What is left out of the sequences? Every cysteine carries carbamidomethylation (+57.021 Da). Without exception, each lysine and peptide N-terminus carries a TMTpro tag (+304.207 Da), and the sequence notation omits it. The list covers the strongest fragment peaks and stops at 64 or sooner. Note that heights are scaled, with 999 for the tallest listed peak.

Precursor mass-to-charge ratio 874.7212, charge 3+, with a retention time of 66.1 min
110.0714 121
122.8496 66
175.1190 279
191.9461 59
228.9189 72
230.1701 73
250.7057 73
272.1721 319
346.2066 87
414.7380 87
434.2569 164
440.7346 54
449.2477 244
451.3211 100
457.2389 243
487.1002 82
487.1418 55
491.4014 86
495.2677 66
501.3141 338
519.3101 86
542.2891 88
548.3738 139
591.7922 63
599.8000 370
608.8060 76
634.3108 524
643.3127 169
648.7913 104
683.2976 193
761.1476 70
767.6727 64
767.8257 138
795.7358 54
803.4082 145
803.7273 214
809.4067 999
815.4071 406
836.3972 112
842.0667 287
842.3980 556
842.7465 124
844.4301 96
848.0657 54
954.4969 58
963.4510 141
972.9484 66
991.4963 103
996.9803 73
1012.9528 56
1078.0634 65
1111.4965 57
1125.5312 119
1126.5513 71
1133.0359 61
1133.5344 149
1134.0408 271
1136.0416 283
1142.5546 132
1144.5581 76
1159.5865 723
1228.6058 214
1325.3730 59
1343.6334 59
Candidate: ETRHS(+79.97)WDS(+79.97)PAFNNDVVQR
How sure: high
Not ruled out: none found
Chemical formula: C100[13C]7H163N31[15N]2O40P2 | Error: +1.2 ppm | Protein's organism: Mus musculus
Peak annotations:
110.07  imm(H)
175.12  y1
346.21  b3^2
414.74  b4^2
434.26  b1
449.25  b5-H3PO4^2
501.31  y4
542.29  b6-H3PO4^2
599.80  b7-H3PO4^2
648.79  b7^2
683.30  b8-H3PO4^2
842.07  precursor-H3PO4^3
842.40  precursor-H3PO4^3+i
844.43  y7
991.50  y8
1111.50  b16-H3PO4^2
1142.55  y10-NH3
1159.59  y10
1228.61  y11-H3PO4
1343.63  y12-H3PO4

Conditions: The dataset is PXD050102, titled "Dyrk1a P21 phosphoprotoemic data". The biological material was derived from Mus musculus. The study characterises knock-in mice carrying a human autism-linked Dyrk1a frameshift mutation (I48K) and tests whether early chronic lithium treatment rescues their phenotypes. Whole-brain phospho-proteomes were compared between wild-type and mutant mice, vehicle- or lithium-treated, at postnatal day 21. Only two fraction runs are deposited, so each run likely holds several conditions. Sample details: material: whole brain; time: postnatal day 21; extract: phosphopeptide immunoaffinity enrichment. enzyme=trypsin. The mass spectrometer used was Orbitrap Fusion, with HCD as the fragmentation method.